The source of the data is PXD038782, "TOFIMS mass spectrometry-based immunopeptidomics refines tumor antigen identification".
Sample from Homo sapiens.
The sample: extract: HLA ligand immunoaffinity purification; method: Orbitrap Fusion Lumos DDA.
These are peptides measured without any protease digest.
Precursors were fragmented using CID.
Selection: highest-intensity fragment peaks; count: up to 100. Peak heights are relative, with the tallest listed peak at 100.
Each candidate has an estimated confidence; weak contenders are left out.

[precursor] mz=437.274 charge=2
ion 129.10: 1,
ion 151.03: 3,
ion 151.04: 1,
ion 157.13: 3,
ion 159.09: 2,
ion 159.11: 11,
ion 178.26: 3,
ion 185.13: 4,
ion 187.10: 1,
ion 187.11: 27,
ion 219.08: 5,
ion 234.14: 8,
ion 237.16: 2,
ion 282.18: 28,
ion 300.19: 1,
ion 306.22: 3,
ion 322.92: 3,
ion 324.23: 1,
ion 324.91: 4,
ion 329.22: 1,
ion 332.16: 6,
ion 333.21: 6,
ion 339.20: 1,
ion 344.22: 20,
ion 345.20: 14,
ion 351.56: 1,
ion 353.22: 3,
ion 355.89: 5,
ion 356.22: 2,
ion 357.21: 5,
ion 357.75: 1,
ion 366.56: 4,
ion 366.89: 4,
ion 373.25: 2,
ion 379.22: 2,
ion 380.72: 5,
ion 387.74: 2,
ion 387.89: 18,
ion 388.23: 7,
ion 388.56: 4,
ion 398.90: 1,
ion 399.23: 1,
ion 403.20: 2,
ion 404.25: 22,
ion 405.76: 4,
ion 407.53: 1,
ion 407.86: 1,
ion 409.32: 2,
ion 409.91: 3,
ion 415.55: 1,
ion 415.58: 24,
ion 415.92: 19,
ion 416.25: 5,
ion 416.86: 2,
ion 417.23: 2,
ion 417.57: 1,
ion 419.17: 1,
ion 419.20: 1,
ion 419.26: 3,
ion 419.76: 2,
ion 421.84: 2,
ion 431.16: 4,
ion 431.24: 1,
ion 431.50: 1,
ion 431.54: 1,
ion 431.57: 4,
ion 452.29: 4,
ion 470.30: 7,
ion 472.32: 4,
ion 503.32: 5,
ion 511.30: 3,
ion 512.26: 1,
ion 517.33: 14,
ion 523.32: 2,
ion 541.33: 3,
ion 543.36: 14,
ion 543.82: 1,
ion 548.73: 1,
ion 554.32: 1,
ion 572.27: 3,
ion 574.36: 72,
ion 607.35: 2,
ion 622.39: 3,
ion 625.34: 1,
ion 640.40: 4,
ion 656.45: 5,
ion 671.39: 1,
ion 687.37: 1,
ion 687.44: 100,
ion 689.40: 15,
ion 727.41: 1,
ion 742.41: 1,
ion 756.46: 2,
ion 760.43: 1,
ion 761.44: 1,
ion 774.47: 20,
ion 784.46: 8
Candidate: VSLGLAVSK (weak); else VSLGIAVSK (weak)
These differ only by I and L, which have the same mass.
Observed mass: 872.533 Da
Fragment matches, taking the likeliest candidate: y2 (234.14), y3 (333.21), y4 (404.25), y5 (517.33), y6 (574.36), y7 (687.44), y7^2 (344.22), y8 (774.47), y8^2 (387.74), b2 (187.11), b3 (300.19), b4 (357.21), b5 (470.30), b6 (541.33), b7 (640.40), y1-H2O (129.10), y8-H2O (756.46), y8-NH3^2 (379.22), b3-H2O (282.18), b4-H2O (339.20), b5-H2O (452.29), b6-H2O (523.32), b7-H2O (622.39), a2 (159.11), a4 (329.22), int(LA-CO) (157.13), int(LA) (185.13)